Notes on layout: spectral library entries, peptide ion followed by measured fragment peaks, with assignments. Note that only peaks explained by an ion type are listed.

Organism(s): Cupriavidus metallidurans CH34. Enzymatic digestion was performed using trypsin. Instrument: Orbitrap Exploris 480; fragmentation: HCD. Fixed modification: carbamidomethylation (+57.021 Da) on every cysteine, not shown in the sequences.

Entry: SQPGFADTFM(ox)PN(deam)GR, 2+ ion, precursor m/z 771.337
m/z 175.119 (I 42) y_1, m/z 216.097 (I 61) b_2, m/z 232.140 (I 100) y_2, m/z 302.151 (I 43) int. PGF, m/z 444.221 (I 55) y_4,
m/z 488.213 (I 41) int. PGFAD, m/z 663.799 (I 34) y_12 2+, m/z 674.323 (I 30) y_6-CH4SO, m/z 738.331 (I 25) y_6, m/z 890.403 (I 54) y_8-CH4SO,
m/z 954.393 (I 28) y_8, m/z 1172.493 (I 24) y_10, m/z 1229.519 (I 25) y_11
Reliability: 0.99